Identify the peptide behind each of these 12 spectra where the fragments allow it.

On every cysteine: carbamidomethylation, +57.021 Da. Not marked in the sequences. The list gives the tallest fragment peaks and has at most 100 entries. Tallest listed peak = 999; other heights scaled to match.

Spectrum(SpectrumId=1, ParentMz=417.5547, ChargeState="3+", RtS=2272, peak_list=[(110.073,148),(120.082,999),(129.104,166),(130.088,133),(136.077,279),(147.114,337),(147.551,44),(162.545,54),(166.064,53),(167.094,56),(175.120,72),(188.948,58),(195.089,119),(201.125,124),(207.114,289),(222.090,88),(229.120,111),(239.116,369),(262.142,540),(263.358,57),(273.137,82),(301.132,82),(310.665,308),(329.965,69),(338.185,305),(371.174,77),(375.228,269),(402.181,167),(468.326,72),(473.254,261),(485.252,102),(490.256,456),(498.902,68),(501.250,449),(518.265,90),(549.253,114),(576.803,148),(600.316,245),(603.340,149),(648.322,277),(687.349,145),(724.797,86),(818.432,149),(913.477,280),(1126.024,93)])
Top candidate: VTHYFIDLN(deam)K
P(correct): 0.99
Other possibilities: none close
Labelled peaks:
mz,ion
110.073,immonium H
120.082,immonium F
129.104,y1-H2O
130.088,y1-NH3
136.077,immonium Y
147.114,y1
201.125,b2
229.120,int(ID)
239.116,int(TH)
262.142,y2
273.137,int(HY-CO)
301.132,int(HY)
338.185,b3
375.228,y3
402.181,int(THY)
473.254,a4
490.256,y4
501.250,b4
549.253,int(THYF)
603.340,y5
648.322,b5
913.477,y7

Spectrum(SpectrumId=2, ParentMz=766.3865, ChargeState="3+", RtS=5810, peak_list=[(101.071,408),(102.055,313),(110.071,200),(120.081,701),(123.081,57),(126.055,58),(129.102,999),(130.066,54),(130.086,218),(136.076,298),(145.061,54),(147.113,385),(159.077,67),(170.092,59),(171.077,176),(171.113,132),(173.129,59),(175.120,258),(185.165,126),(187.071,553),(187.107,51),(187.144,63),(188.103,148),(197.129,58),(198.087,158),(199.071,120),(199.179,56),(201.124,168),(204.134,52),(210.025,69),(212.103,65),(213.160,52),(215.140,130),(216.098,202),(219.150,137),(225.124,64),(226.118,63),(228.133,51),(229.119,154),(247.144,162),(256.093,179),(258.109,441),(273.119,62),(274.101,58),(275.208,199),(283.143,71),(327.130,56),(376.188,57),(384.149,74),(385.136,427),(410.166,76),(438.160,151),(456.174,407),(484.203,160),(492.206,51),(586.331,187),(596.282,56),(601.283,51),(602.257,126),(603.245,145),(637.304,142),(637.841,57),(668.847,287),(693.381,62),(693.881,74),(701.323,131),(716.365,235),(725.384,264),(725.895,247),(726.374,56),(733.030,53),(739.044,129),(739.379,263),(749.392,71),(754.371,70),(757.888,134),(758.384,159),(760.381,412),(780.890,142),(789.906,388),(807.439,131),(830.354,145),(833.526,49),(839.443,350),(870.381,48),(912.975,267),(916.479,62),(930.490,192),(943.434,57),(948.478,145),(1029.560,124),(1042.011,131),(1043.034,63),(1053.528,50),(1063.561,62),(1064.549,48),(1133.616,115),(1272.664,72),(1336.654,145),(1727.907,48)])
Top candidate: QSGEAFVELGSEDDVKM(ox)ALKK
P(correct): 0.99
Other possibilities: none close
Labelled peaks:
mz,ion
101.071,a1
102.055,immonium E
120.081,immonium F
129.102,y1-H2O
130.086,y1-NH3
145.061,int(SG)
147.113,y1
159.077,int(GE-CO)
171.113,int(LG)
187.071,int(GE)
188.103,a2
198.087,b2-H2O
199.071,b2-NH3
201.124,int(VE-CO)
216.098,b2
219.150,int(FV-CO)
229.119,int(VE)
247.144,int(FV)
256.093,b3-NH3
258.109,int(GEA)
273.119,b3
274.101,int(SGE)
275.208,y2
376.188,int(FVE)
384.149,b4-H2O
385.136,b4-NH3
456.174,b5-NH3
602.257,b6-H2O
603.245,b6-NH3
668.847,y12++
693.381,y13-CH4SO++
693.881,y13-CH4SO++ 13C
701.323,b7-H2O
725.384,y13++
760.381,precursor-H2O+++
789.906,y14++
807.439,y15-CH4SO++
833.526,y7
839.443,y15++
912.975,y16++

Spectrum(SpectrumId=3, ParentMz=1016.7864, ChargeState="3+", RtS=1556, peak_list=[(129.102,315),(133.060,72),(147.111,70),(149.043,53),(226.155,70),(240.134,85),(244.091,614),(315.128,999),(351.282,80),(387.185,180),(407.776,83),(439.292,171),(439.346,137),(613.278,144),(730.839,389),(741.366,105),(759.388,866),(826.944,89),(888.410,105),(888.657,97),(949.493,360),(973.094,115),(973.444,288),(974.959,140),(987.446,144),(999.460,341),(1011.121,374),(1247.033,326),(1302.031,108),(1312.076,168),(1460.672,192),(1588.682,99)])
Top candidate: DQALKDDDAETGLTDGEEKEEPKEEEK
P(correct): 0.60
Other possibilities: none of these (confidence 0.40)
Labelled peaks:
mz,ion
129.102,y1-H2O
147.111,y1
226.155,int(PK)
244.091,b2
315.128,b3
387.185,y3-H2O
613.278,int(PKEEE)
730.839,y12++
741.366,y6-H2O
759.388,y6
999.460,y8-H2O
1011.121,precursor-NH3+++
1247.033,y22++
1460.672,y12
1588.682,b15

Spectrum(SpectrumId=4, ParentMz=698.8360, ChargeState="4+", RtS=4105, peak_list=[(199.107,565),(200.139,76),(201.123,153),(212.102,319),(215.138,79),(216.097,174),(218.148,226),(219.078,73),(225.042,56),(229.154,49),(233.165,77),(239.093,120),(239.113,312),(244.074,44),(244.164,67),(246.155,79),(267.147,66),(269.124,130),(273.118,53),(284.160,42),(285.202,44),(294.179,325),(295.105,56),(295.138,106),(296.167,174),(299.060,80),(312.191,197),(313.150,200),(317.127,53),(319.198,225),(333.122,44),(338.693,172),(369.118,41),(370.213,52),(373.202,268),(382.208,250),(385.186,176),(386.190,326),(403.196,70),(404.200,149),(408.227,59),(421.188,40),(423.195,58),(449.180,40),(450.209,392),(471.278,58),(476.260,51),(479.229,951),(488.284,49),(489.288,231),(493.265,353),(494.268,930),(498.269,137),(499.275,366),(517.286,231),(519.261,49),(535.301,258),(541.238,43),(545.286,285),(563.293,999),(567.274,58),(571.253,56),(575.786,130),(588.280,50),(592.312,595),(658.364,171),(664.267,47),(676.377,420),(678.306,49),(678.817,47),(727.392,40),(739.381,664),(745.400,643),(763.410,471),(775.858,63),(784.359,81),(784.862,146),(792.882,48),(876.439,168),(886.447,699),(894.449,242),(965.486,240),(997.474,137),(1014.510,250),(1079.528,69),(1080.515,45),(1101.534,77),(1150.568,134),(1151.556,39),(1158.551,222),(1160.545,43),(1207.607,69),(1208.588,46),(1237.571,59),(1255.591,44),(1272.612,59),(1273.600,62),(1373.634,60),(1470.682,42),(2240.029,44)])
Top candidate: HTGPGILSMANAGPNTNGSQFFICTAK selected as M+1
P(correct): 0.85
Other possibilities: none of these (confidence 0.15)
Labelled peaks:
mz,ion
200.139,y2-H2O
201.123,y2-NH3
212.102,int(PN)
216.097,int(NT)
218.148,y2
219.078,int(SM)
239.113,b2
269.124,int(GPN)
273.118,int(TNG)
295.138,int(PNT-H2O)
313.150,int(PNT)
317.127,int(MAN)
319.198,y3
333.122,int(CTA)
338.693,b7++
373.202,b8-H2O++
382.208,b8++
408.227,int(FFI)
421.188,int(FIC)
450.209,b5
479.229,y4
535.301,a6
545.286,b6-H2O
563.293,b6
567.274,b12-NH3++
575.786,b12++
592.312,y5
658.364,b7-H2O
676.377,b7
678.817,y12-NH3++
739.381,y6
745.400,b8-H2O
763.410,b8
784.359,y14-NH3++
784.862,y14-NH3++ 13C
792.882,y14++
876.439,b9-H2O
886.447,y7
894.449,b9
965.486,b10
997.474,y8-NH3
1014.510,y8
1079.528,b11
1101.534,y9
1150.568,b12
1158.551,y10
1255.591,y11-NH3
1272.612,y11
1470.682,y13-NH3

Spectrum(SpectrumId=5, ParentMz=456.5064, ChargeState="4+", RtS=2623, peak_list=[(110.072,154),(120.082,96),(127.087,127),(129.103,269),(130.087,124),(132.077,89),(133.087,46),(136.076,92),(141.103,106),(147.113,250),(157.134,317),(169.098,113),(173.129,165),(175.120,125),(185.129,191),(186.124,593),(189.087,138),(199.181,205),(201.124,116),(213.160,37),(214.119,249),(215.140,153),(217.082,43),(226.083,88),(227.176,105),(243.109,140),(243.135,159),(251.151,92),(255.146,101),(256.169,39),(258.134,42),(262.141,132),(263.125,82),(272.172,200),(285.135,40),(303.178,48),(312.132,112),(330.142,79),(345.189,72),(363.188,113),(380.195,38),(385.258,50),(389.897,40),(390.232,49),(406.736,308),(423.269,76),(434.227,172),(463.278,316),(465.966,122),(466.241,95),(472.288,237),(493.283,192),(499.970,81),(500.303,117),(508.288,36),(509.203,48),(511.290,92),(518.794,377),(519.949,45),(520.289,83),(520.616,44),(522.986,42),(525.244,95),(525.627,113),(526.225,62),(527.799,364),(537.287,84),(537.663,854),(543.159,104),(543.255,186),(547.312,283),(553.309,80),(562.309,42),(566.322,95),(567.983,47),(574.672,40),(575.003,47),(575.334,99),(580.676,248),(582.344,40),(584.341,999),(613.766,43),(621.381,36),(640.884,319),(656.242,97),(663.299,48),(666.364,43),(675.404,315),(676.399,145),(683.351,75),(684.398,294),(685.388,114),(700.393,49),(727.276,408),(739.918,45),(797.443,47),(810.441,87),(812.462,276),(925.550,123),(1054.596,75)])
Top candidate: NVNQSLLELHKLATDK
P(correct): 0.99
Other possibilities: none close
Labelled peaks:
mz,ion
110.072,immonium H
129.103,y1-H2O
130.087,y1-NH3
147.113,y1
157.134,int(LA-CO)
173.129,int(SL-CO)
185.129,int(LA)
186.124,a2
189.087,int(TD-CO)
199.181,int(LL-CO)
201.124,int(SL)
214.119,b2
215.140,int(LE-CO)
217.082,int(TD)
227.176,int(LL)
243.109,int(NQ)
243.135,int(LE)
251.151,int(LH)
262.141,y2
312.132,int(NQS-H2O)
330.142,int(NQS)
363.188,y3
380.195,int(ELH)
389.897,y10+++
390.232,y10+++ 13C
406.736,y7++
434.227,y4
463.278,y8++
508.288,int(ELHK)
518.794,y9-H2O++
525.244,b5-H2O
526.225,b5-NH3
527.799,y9++
543.255,b5
547.312,y5
575.334,y10-H2O++
584.341,y10++
640.884,y11++
675.404,y6
684.398,y12++
739.918,y13-NH3++
812.462,y7
925.550,y8
1054.596,y9

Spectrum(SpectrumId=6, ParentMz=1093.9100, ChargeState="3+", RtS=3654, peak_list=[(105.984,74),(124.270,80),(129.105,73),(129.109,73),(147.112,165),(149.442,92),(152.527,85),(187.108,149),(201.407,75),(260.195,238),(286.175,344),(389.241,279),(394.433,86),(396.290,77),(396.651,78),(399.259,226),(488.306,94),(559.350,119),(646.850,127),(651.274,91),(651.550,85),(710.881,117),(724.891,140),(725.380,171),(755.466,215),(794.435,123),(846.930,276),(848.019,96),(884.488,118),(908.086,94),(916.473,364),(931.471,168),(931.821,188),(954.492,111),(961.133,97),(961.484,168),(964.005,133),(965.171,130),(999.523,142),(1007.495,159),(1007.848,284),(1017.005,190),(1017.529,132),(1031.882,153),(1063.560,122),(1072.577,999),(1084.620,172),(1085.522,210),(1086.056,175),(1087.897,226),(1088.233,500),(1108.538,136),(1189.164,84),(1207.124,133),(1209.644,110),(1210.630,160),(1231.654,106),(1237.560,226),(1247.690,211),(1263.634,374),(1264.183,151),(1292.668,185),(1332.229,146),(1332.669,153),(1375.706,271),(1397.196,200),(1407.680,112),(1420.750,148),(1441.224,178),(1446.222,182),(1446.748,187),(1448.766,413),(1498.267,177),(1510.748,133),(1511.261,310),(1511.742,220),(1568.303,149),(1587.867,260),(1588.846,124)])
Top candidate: SVVLMSHLGRPDGVPM(ox)PDKYSLEPVAVELK
P(correct): 0.99
Other possibilities: none close
Labelled peaks:
mz,ion
147.112,y1
187.108,b2
260.195,y2
286.175,b3
389.241,y3
399.259,b4
488.306,y4
559.350,y5
646.850,b12++
724.891,b14++
755.466,y7
794.435,y14++
846.930,b16++
916.473,y16++
1017.005,b19++
1063.560,b10-NH3
1072.577,precursor-CH4SO+++
1084.620,y10
1087.897,precursor-H2O+++
1088.233,precursor-NH3+++
1207.124,y22++
1247.690,y11
1292.668,b12
1332.669,b13-NH3
1375.706,y25++
1441.224,y26++
1446.222,b27++
1448.766,b14
1510.748,b28++
1511.261,b28++ 13C
1587.867,y14

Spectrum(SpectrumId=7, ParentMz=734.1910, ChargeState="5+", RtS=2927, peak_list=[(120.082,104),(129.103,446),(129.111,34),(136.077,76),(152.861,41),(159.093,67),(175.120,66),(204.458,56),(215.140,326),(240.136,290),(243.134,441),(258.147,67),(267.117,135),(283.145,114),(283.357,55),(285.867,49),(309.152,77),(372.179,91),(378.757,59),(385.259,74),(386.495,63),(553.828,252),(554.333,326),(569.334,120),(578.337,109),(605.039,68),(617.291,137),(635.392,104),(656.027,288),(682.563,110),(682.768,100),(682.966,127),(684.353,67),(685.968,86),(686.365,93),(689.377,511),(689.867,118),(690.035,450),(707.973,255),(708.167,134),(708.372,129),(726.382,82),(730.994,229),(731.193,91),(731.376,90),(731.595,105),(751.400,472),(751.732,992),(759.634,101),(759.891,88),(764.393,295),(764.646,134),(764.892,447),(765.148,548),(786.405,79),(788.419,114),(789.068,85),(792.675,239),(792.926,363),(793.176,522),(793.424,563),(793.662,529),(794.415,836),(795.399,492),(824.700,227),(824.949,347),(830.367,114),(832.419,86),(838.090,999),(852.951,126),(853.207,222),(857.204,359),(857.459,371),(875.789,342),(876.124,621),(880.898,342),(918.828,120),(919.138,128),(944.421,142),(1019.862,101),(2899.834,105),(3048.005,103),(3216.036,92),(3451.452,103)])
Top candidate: LEEKLTAEKLMEWTSLQNMRETRVDLHLPR
P(correct): 0.90
Other possibilities: none close
Labelled peaks:
mz,ion
159.093,immonium W
175.120,y1
215.140,a2
243.134,b2
372.179,b3
385.259,y3
553.828,y9++
554.333,y9++ 13C
569.334,b10-H2O++
578.337,b10++
689.377,y17+++
708.372,b12++
751.400,y18+++
751.732,y18+++ 13C
794.415,y19+++
838.090,y20+++
875.789,y21+++
876.124,y21+++ 13C

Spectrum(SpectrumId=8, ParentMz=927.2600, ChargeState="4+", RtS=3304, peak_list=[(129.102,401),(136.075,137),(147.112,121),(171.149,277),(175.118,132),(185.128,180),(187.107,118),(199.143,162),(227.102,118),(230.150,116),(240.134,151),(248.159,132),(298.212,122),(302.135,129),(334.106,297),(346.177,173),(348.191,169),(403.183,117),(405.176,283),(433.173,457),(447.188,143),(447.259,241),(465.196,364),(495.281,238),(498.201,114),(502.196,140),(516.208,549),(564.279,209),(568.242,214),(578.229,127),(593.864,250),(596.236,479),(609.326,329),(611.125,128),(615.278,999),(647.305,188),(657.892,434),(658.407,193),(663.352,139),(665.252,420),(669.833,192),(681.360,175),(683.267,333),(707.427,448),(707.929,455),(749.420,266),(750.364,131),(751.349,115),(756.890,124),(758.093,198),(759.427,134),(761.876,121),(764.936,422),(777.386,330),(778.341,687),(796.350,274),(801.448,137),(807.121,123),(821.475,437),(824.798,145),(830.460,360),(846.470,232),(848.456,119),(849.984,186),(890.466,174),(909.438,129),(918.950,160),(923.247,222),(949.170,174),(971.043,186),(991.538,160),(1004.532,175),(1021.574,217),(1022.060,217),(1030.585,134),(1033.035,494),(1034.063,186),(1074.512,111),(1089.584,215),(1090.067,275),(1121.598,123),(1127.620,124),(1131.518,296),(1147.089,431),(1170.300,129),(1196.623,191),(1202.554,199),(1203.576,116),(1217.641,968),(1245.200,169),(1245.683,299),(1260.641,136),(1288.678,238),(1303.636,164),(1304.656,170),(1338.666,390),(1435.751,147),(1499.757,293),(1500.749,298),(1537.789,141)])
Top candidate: VVEKKTKPYIQVDIGGGQTKTFAPEEISAMVLTK
P(correct): 0.90
Other possibilities: none close
Labelled peaks:
mz,ion
129.102,y1-H2O
136.075,immonium Y
147.112,y1
171.149,a2
199.143,b2
230.150,y2-H2O
248.159,y2
593.864,b10++
609.326,y11++
657.892,b11++
707.427,b12++
707.929,b12++ 13C
749.420,y7
764.936,b13++
821.475,b14++
830.460,b23+++
849.984,b15++
971.043,b18++
991.538,y9
1004.532,y19++
1021.574,b19++
1033.035,y20++
1089.584,y21++
1127.620,b21-NH3++
1147.089,y22++
1196.623,y23++
1217.641,y11
1245.200,b23++
1260.641,y24++
1288.678,y12
1435.751,y13

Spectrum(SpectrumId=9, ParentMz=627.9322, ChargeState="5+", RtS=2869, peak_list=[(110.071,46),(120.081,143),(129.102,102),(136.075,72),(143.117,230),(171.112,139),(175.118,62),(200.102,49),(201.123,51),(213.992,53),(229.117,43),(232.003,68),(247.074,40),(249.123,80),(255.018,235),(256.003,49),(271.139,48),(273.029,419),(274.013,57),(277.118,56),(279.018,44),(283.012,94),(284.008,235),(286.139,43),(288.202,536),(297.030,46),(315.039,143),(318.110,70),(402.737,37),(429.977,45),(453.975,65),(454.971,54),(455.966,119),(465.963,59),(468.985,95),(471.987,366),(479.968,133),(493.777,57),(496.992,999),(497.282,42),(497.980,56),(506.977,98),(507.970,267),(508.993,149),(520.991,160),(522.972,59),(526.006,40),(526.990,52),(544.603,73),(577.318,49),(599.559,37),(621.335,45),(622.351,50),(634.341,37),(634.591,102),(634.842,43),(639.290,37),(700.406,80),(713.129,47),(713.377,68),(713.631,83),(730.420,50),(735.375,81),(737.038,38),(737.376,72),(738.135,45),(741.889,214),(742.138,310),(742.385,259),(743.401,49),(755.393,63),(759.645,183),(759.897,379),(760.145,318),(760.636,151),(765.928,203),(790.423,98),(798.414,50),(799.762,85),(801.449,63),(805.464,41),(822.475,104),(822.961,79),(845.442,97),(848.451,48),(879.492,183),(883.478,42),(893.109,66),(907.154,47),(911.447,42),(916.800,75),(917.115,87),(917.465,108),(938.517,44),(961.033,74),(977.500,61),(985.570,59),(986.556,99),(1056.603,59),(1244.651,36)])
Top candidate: VADMALHYANKYNIMLVRLNSKWDLR selected as M+1
P(correct): 0.85
Other possibilities: none of these (confidence 0.15)
Labelled peaks:
mz,ion
110.071,immonium H
136.075,immonium Y
143.117,a2
171.112,b2
175.118,y1
286.139,b3
288.202,y2
700.406,y11++
765.928,y12++
799.762,y19+++
822.475,y13++
845.442,y20+++
879.492,y14++
961.033,y15++

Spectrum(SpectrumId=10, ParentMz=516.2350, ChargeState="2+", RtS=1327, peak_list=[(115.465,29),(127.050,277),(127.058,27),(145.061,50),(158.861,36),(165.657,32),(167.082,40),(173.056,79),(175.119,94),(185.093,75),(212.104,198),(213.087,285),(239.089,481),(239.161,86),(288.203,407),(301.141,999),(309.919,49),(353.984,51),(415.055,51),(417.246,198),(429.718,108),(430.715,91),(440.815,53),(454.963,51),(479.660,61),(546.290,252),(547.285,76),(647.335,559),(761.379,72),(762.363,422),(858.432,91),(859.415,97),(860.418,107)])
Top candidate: GDPN(deam)TEEIR
P(correct): 0.98
Other possibilities: none close
Labelled peaks:
mz,ion
145.061,a2
173.056,b2
175.119,y1
288.203,y2
417.246,y3
546.290,y4
647.335,y5
762.363,y6
859.415,y7
860.418,y7 13C

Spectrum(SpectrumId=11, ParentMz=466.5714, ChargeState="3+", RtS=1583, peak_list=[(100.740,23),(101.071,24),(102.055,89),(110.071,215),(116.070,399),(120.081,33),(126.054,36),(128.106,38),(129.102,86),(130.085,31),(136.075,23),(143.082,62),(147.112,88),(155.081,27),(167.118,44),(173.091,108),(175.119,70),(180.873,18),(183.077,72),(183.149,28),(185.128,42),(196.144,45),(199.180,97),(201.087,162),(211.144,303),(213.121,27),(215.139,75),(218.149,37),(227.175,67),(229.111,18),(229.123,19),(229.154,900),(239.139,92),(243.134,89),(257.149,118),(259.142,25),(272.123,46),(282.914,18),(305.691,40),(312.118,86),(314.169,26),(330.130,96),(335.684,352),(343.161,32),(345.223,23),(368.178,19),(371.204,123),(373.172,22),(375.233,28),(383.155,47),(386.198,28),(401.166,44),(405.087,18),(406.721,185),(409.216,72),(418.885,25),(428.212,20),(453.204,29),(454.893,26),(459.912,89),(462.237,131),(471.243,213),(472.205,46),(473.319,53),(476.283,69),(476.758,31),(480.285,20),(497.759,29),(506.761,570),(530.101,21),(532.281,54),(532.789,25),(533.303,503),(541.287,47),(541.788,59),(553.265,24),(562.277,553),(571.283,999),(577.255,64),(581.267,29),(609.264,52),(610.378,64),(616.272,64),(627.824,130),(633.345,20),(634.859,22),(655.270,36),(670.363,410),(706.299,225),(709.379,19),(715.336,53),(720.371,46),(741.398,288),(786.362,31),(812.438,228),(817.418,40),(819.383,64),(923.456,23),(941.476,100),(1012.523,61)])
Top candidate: (ac)-TIEAEAAHGTVTR
P(correct): 0.99
Other possibilities: none close
Labelled peaks:
mz,ion
102.055,immonium E
110.071,immonium H
116.070,a1
143.082,int(AA)
173.091,int(EA-CO)
175.119,y1
183.077,int(EA-H2O)
201.087,int(EA)
215.139,int(IE-CO)
229.154,a2
239.139,b2-H2O
243.134,int(IE)
257.149,b2
259.142,y2-NH3
272.123,int(AEA)
312.118,int(EAE-H2O)
314.169,int(IEA)
330.130,int(EAE)
335.684,y6++
343.161,int(AEAA)
368.178,b3-H2O
371.204,y7++
375.233,y3
401.166,int(EAEA)
406.721,y8++
418.885,y12+++
462.237,y9-H2O++
471.243,y9++
476.283,y4
497.759,y10-H2O++
506.761,y10++
533.303,y5
562.277,y11-H2O++
571.283,y11++
627.824,y12++
670.363,y6
741.398,y7
812.438,y8
941.476,y9
1012.523,y10

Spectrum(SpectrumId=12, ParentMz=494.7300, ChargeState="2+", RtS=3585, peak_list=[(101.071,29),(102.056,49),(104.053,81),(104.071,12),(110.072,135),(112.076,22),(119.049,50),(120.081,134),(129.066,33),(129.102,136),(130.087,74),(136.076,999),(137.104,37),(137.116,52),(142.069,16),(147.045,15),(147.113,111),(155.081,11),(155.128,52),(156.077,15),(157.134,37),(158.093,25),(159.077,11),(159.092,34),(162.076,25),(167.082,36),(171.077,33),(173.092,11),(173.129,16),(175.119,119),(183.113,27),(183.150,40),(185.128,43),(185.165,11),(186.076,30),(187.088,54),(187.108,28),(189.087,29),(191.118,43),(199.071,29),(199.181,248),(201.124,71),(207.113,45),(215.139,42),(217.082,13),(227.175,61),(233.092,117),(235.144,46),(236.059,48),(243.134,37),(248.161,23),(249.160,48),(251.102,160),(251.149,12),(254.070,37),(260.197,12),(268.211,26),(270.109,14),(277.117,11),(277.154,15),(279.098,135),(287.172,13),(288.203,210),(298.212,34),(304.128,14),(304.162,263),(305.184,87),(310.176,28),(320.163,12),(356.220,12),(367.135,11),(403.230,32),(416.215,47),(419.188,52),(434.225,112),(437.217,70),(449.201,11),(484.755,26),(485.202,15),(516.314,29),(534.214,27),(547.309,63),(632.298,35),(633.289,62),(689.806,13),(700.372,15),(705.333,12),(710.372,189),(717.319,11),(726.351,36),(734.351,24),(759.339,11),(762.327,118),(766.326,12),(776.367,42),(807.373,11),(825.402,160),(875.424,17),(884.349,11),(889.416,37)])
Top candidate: YN(deam)YIEGTK
P(correct): 0.90
Other possibilities: none close
Labelled peaks:
mz,ion
102.056,immonium E
129.102,y1-H2O
130.087,y1-NH3
136.076,immonium Y
147.113,y1
248.161,y2
251.102,a2
279.098,b2
287.172,y3-H2O
305.184,y3
416.215,y4-H2O
434.225,y4
547.309,y5
710.372,y6
825.402,y7

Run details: The analysed material came from Homo sapiens. The sample was digested using trypsin. Tandem mass spectra were obtained by HCD.